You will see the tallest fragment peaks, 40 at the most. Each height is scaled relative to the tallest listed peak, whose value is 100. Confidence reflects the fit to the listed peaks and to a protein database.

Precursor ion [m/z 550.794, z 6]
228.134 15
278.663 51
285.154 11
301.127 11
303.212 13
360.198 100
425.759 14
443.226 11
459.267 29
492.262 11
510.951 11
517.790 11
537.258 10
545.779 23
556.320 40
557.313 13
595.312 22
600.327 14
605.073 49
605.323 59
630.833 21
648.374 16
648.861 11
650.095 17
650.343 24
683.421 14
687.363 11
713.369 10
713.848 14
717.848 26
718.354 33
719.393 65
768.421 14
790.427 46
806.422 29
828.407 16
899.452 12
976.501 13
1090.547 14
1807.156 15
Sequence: KPRS[+79.9663]PPRALVLPHIASHHQVDPTEPVGGAR [45%]; alternatively something unlisted [55%]
Precursor neutral mass: 3298.720 Da
Peak assignments:
228.134 15 unknown
278.663 51 y6^2+
285.154 11 internal-VGGA
301.127 11 unknown
303.212 13 unknown
360.198 100 y4
425.759 14 unknown
443.226 11 unknown
459.267 29 y5
492.262 11 unknown
510.951 11 unknown
517.790 11 unknown
537.258 10 unknown
545.779 23 unknown
556.320 40 y6
557.313 13 unknown
595.312 22 unknown
600.327 14 unknown
605.073 49 unknown
605.323 59 unknown
630.833 21 unknown
648.374 16 b11^2+
648.861 11 unknown
650.095 17 unknown
650.343 24 unknown
683.421 14 unknown
687.363 11 unknown
713.369 10 unknown
713.848 14 unknown
717.848 26 unknown
718.354 33 unknown
719.393 65 unknown
768.421 14 unknown
790.427 46 unknown
806.422 29 b21^3+
828.407 16 unknown
899.452 12 b7
976.501 13 unknown
1090.547 14 unknown
1807.156 15 unknown

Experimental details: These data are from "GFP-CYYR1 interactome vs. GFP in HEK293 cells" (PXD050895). The sample is from Homo sapiens. The sample: strain: HEK293; material: cell lysate; extract: GFP-Trap affinity pull-down. The protein sample was treated with trypsin for digestion. Spectra were acquired by HCD fragmentation; the instrument was Q Exactive HF-X.